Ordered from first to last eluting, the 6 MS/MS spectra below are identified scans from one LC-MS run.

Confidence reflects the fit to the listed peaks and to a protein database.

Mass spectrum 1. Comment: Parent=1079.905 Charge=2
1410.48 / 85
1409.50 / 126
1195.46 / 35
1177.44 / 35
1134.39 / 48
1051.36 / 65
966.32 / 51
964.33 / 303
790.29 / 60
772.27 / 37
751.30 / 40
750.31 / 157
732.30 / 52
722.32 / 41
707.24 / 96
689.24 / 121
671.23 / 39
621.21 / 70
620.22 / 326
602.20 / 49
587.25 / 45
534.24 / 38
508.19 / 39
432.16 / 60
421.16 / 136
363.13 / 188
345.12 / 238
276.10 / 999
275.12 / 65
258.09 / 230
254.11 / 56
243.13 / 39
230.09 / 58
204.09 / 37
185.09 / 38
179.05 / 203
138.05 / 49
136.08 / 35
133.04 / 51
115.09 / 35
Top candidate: IESPC[+57.0215]YPC[+57.0215]TSPC[+57.0215]SPC[+57.0215]SPC[+57.0215] [99%]
Theoretical neutral mass: 2157.7934 Da | Bond coverage: 10 of 17 | Protein match: Outer dense fiber protein 1 (ODF1, Q14990) | Organism: Homo sapiens
Marked peaks:
1410.48 / 85 none
1409.50 / 126 y12
1195.46 / 35 none
1177.44 / 35 none
1134.39 / 48 y10-H2O
1051.36 / 65 y9
966.32 / 51 none
964.33 / 303 y8
790.29 / 60 none
772.27 / 37 none
751.30 / 40 none
750.31 / 157 b6
732.30 / 52 b6-H2O
722.32 / 41 a6
707.24 / 96 y6
689.24 / 121 y6-H2O
671.23 / 39 none
621.21 / 70 none
620.22 / 326 y5
602.20 / 49 y5-H2O
587.25 / 45 b5
534.24 / 38 none
508.19 / 39 int SPC[+57.0215]Y
432.16 / 60 int SPC[+57.0215]S
421.16 / 136 int PC[+57.0215]Y
363.13 / 188 y3
345.12 / 238 y3-H2O
276.10 / 999 y2
275.12 / 65 none
258.09 / 230 y2-H2O
254.11 / 56 none
243.13 / 39 b2
230.09 / 58 none
204.09 / 37 none
185.09 / 38 int SP
179.05 / 203 y1
138.05 / 49 none
136.08 / 35 Y immonium
133.04 / 51 C(cam) immonium
115.09 / 35 none

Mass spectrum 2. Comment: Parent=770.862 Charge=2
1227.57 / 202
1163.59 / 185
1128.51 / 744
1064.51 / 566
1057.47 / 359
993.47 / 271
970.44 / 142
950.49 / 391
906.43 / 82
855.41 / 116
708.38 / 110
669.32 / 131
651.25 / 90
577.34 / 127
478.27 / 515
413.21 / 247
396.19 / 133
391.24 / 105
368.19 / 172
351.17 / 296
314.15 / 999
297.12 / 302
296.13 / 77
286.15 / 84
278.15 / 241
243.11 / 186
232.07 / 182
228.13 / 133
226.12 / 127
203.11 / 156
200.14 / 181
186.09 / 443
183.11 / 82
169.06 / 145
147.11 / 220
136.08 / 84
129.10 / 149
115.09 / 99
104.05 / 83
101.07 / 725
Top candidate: ANQVASDM[+15.9949]MVSLMK [95%]
Theoretical neutral mass: 1539.7095 Da | Bond coverage: 12 of 13 | Protein match: A-kinase anchor protein 4 (AKAP4, Q5JQC9) | Organism: Homo sapiens
Marked peaks:
1227.57 / 202 y11
1163.59 / 185 none
1128.51 / 744 y10
1064.51 / 566 y10-CH4SO
1057.47 / 359 y9
993.47 / 271 y9-CH4SO
970.44 / 142 y8
950.49 / 391 none
906.43 / 82 y8-CH4SO
855.41 / 116 y7
708.38 / 110 y6
669.32 / 131 y12-H2O^2
651.25 / 90 none
577.34 / 127 y5
478.27 / 515 y4
413.21 / 247 b4
396.19 / 133 b4-NH3
391.24 / 105 y3
368.19 / 172 none
351.17 / 296 none
314.15 / 999 b3
297.12 / 302 b3-NH3
296.13 / 77 b3-H2O
286.15 / 84 a3
278.15 / 241 y2
243.11 / 186 int NQ
232.07 / 182 none
228.13 / 133 int QV
226.12 / 127 none
203.11 / 156 none
200.14 / 181 int QV-CO
186.09 / 443 b2
183.11 / 82 none
169.06 / 145 b2-NH3
147.11 / 220 y1
136.08 / 84 none
129.10 / 149 y1-H2O
115.09 / 99 none
104.05 / 83 M immonium
101.07 / 725 Q immonium

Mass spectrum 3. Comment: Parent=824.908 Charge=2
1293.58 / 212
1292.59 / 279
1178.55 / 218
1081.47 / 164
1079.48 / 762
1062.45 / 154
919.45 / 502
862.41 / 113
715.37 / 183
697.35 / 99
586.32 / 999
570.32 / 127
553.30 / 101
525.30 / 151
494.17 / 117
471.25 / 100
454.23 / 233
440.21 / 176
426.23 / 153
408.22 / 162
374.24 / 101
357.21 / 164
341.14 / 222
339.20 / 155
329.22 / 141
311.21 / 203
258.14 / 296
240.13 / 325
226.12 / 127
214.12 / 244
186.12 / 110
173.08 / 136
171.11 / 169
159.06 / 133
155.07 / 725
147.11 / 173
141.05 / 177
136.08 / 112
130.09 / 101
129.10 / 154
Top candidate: LGSVNVC[+57.0215]GFEPDQVK [99%]
Theoretical neutral mass: 1647.7927 Da | Bond coverage: 10 of 14 | Protein match: Outer dense fiber protein 1 (ODF1, Q14990) | Organism: Homo sapiens
Marked peaks:
1293.58 / 212 none
1292.59 / 279 y11
1178.55 / 218 y10
1081.47 / 164 none
1079.48 / 762 y9
1062.45 / 154 y9-NH3
919.45 / 502 y8
862.41 / 113 none
715.37 / 183 y6
697.35 / 99 y6-H2O
586.32 / 999 y5
570.32 / 127 b6
553.30 / 101 b6-NH3
525.30 / 151 none
494.17 / 117 int C[+57.0215]GFE
471.25 / 100 b5
454.23 / 233 b5-NH3
440.21 / 176 int PDQV
426.23 / 153 none
408.22 / 162 none
374.24 / 101 y3
357.21 / 164 b4
341.14 / 222 int PDQ
339.20 / 155 b4-H2O
329.22 / 141 a4
311.21 / 203 none
258.14 / 296 b3
240.13 / 325 b3-H2O
226.12 / 127 none
214.12 / 244 int VN
186.12 / 110 int VN-CO
173.08 / 136 none
171.11 / 169 b2
159.06 / 133 none
155.07 / 725 none
147.11 / 173 y1
141.05 / 177 none
136.08 / 112 none
130.09 / 101 y1-NH3
129.10 / 154 y1-H2O

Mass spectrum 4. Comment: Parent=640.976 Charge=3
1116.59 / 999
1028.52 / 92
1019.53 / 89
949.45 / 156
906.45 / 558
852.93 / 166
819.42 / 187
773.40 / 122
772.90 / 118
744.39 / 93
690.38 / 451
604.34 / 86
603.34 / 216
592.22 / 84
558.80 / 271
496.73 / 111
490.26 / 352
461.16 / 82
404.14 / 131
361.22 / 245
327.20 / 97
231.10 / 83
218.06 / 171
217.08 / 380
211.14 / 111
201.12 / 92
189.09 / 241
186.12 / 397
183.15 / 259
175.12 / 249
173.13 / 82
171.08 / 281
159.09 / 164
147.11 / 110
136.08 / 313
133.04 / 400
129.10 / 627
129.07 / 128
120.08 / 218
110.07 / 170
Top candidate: TDC[+57.0215]GWGKPISESLESVR [99%]
Theoretical neutral mass: 1919.9047 Da | Bond coverage: 12 of 16 | Protein match: Sperm acrosome membrane-associated protein 1 (SPACA1, Q9HBV2) | Organism: Homo sapiens
Marked peaks:
1116.59 / 999 y10
1028.52 / 92 none
1019.53 / 89 y9
949.45 / 156 none
906.45 / 558 y8
852.93 / 166 y15^2
819.42 / 187 y7
773.40 / 122 y14^2 isotope
772.90 / 118 y14^2
744.39 / 93 y13^2
690.38 / 451 y6
604.34 / 86 none
603.34 / 216 y5
592.22 / 84 none
558.80 / 271 y10^2
496.73 / 111 none
490.26 / 352 y4
461.16 / 82 int C[+57.0215]GWG
404.14 / 131 int C[+57.0215]GW
361.22 / 245 y3
327.20 / 97 none
231.10 / 83 none
218.06 / 171 int C[+57.0215]G
217.08 / 380 b2
211.14 / 111 int PI
201.12 / 92 int IS
189.09 / 241 a2
186.12 / 397 int GK
183.15 / 259 int PI-CO
175.12 / 249 y1
173.13 / 82 int IS-CO
171.08 / 281 none
159.09 / 164 W immonium
147.11 / 110 none
136.08 / 313 none
133.04 / 400 C(cam) immonium
129.10 / 627 none
129.07 / 128 none
120.08 / 218 none
110.07 / 170 none

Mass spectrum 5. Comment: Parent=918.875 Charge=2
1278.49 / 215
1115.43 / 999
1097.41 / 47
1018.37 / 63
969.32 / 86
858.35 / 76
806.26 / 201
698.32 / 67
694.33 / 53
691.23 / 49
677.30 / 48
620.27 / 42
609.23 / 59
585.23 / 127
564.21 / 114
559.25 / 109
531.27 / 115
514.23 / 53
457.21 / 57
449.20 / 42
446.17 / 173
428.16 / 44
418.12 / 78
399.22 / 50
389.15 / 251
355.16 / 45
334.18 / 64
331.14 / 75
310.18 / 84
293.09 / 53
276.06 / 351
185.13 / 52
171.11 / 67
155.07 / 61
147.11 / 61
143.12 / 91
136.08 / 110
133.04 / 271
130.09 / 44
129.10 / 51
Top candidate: GLC[+57.0215]DLYPC[+57.0215]C[+57.0215]LC[+57.0215]DYK [99%]
Theoretical neutral mass: 1835.7351 Da | Bond coverage: 11 of 13 | Protein match: Outer dense fiber protein 1 (ODF1, Q14990) | Organism: Homo sapiens
Marked peaks:
1278.49 / 215 y9
1115.43 / 999 y8
1097.41 / 47 none
1018.37 / 63 y7
969.32 / 86 none
858.35 / 76 y6
806.26 / 201 int PC[+57.0215]C[+57.0215]LC[+57.0215]D
698.32 / 67 y5
694.33 / 53 none
691.23 / 49 none
677.30 / 48 none
620.27 / 42 none
609.23 / 59 none
585.23 / 127 y4
564.21 / 114 none
559.25 / 109 b5
531.27 / 115 none
514.23 / 53 none
457.21 / 57 none
449.20 / 42 none
446.17 / 173 b4
428.16 / 44 b4-H2O
418.12 / 78 int PC[+57.0215]C[+57.0215]
399.22 / 50 none
389.15 / 251 int LC[+57.0215]D
355.16 / 45 none
334.18 / 64 none
331.14 / 75 b3
310.18 / 84 y2
293.09 / 53 none
276.06 / 351 int C[+57.0215]D
185.13 / 52 none
171.11 / 67 b2
155.07 / 61 none
147.11 / 61 y1
143.12 / 91 a2
136.08 / 110 Y immonium
133.04 / 271 C(cam) immonium
130.09 / 44 y1-NH3
129.10 / 51 y1-H2O

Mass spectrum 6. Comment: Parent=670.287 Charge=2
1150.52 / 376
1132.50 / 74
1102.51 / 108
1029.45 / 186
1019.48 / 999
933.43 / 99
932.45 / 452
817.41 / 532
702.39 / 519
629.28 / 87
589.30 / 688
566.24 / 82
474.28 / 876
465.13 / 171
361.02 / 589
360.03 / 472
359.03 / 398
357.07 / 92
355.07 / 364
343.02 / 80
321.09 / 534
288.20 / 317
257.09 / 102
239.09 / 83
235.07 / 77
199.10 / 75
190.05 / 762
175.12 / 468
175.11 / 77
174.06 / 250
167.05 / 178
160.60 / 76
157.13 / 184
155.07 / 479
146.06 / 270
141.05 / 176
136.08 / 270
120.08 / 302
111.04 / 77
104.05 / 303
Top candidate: [+42.0106]-M[+15.9949]MSDDIDWLR [98%]
Theoretical neutral mass: 1338.5584 Da | Bond coverage: 9 of 9 | Protein match: A-kinase anchor protein 4 (AKAP4, Q5JQC9) | Organism: Homo sapiens
Marked peaks:
1150.52 / 376 y9
1132.50 / 74 y9-H2O
1102.51 / 108 none
1029.45 / 186 none
1019.48 / 999 y8
933.43 / 99 none
932.45 / 452 y7
817.41 / 532 y6
702.39 / 519 y5
629.28 / 87 none
589.30 / 688 y4
566.24 / 82 none
474.28 / 876 y3
465.13 / 171 none
361.02 / 589 none
360.03 / 472 none
359.03 / 398 none
357.07 / 92 none
355.07 / 364 none
343.02 / 80 none
321.09 / 534 b2
288.20 / 317 y2
257.09 / 102 b2-CH4SO
239.09 / 83 none
235.07 / 77 none
199.10 / 75 none
190.05 / 762 b1
175.12 / 468 y1
175.11 / 77 none
174.06 / 250 none
167.05 / 178 none
160.60 / 76 none
157.13 / 184 none
155.07 / 479 none
146.06 / 270 none
141.05 / 176 none
136.08 / 270 none
120.08 / 302 none
111.04 / 77 none
104.05 / 303 M immonium

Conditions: This one is from Homo sapiens. Experimental condition: material: ejaculated spermatozoa. Fragmentation used: HCD.